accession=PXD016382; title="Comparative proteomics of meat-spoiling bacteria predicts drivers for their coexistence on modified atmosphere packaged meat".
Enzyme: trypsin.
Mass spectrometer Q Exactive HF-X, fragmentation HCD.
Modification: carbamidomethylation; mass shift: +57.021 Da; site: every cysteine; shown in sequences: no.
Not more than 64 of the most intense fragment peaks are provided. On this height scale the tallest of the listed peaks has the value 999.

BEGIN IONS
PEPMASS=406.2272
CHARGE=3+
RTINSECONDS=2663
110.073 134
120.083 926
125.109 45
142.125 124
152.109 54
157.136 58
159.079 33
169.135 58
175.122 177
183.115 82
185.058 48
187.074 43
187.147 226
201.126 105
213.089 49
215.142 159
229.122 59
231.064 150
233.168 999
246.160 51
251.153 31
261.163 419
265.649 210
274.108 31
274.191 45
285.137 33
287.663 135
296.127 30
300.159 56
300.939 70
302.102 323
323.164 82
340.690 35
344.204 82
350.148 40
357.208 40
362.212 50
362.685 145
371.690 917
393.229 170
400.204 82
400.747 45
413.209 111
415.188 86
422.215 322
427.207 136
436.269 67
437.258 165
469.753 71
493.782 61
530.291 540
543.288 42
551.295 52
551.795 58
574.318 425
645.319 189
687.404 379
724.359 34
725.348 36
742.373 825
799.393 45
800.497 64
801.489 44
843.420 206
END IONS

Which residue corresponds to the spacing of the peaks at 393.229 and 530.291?
The observed gap, 137.062, agrees with the residue mass of histidine (H), 137.059.

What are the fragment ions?
- 110.073: imm H
- 120.083: imm F
- 175.122: y1
- 187.147: int(LT-28)
- 213.089: int(PD)
- 215.142: int(LT)
- 233.168: a2
- 246.160: y2
- 261.163: b2
- 265.649: y4^2
- 285.137: int(HF)
- 323.164: y5^2
- 344.204: int(FLT-18)
- 350.148: int(PDH)
- 362.212: int(FLT)
- 362.685: y6-18^2
- 371.690: y6^2
- 393.229: y3
- 413.209: y7-18^2
- 422.215: y7^2
- 469.753: y8-18^2
- 530.291: y4
- 543.288: y9-18^2
- 645.319: y5
- 724.359: y6-18
- 725.348: y6-17
- 742.373: y6
- 843.420: y7

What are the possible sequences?
IFLTPDHFAR
Certainty: 0.99
Likely interfering peptide: LDDAIIHYVR (3+, m/z 405.56): b2 229.122, y2 274.191, b4 415.188, y3 437.258, y4 574.318, y5 687.404